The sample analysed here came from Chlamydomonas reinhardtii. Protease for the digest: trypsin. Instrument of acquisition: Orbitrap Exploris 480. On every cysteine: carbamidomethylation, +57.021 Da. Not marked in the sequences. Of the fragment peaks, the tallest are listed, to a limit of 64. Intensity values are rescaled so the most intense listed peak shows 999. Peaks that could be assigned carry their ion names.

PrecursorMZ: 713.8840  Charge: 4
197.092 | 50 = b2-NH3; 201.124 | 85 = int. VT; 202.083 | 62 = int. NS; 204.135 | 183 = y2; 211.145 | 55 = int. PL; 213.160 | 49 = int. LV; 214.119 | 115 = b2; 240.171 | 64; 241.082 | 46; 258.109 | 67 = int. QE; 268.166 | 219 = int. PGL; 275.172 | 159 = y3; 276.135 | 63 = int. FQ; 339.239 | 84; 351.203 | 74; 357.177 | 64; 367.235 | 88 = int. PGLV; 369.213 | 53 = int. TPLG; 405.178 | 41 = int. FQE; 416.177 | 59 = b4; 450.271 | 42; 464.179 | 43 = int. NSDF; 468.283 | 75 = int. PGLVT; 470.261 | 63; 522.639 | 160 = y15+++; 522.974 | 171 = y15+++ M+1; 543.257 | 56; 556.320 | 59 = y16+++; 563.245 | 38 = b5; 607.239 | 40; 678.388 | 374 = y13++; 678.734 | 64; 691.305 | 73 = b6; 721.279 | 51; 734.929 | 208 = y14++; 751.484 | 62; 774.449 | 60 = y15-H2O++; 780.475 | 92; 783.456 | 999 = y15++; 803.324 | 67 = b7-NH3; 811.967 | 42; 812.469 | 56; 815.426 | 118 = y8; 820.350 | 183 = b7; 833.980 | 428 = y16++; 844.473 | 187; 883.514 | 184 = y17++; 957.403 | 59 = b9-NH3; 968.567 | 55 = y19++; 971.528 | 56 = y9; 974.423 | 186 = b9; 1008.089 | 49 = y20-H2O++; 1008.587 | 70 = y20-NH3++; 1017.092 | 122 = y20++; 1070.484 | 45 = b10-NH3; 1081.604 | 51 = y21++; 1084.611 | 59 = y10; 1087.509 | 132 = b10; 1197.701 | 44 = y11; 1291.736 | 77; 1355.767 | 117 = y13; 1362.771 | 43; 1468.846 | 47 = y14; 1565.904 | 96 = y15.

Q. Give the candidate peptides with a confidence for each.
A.
1. VNSDFQEPGLVTPLGTLLRPLNSEAGK (0.99)

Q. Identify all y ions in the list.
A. y2, y3, y8, y9, y10, y11, y13, y14, y15, y16, y17, y19, y20 and y21.

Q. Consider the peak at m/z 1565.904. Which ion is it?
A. The annotation at m/z 1565.904 is y15, which stands for the last 15 residues (PLGTLLRPLNSEAGK), charge 1+.

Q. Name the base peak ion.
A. For m/z 783.456, the assignment is y15++: the last 15 residues (PLGTLLRPLNSEAGK), charge 2+.

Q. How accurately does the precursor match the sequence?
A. m/z calculated: 713.8843. Resulting error: -0.4 ppm.